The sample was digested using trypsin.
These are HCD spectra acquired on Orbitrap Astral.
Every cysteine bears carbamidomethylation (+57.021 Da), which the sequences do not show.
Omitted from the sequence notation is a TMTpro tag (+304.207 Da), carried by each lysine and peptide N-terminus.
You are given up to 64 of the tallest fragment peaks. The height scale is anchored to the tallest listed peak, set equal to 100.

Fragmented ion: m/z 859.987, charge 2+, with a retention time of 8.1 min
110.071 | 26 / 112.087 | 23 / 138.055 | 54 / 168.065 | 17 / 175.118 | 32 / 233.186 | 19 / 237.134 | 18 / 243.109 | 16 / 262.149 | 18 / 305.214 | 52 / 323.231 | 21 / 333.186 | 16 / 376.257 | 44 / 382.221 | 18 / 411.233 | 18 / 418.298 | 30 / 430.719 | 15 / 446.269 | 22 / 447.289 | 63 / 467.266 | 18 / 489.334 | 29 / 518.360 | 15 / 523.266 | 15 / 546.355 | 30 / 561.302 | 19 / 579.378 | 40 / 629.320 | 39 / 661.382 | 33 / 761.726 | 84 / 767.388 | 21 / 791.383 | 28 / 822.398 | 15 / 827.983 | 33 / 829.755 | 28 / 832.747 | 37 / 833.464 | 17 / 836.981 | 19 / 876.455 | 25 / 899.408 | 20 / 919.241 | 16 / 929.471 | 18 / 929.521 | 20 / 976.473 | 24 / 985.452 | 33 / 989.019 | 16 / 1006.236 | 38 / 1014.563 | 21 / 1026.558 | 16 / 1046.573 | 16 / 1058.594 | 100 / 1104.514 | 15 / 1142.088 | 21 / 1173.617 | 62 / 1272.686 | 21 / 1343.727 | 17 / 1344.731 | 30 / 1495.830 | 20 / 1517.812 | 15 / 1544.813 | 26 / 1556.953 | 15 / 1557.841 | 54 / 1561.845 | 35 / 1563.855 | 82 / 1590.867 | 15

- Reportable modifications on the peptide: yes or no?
  No modifications to list.

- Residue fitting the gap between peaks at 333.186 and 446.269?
  Here the gap is 113.083, a match for leucine or isoleucine (L/I) with its residue mass of 113.084.

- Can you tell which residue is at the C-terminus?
  That is arginine (R).

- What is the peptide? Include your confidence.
  AAVDATVNQVLASR - 99%

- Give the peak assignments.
  112.087 imm(R-NH3), 175.118 y1, 262.149 y2, 305.214 intact tag, 333.186 y3, 446.269 y4, 447.289 b2, 518.360 a3, 546.355 b3, 661.382 b4, 833.464 b6, 1046.573 b8, 1058.594 y10, 1173.617 y11, 1272.686 y12, 1343.727 y13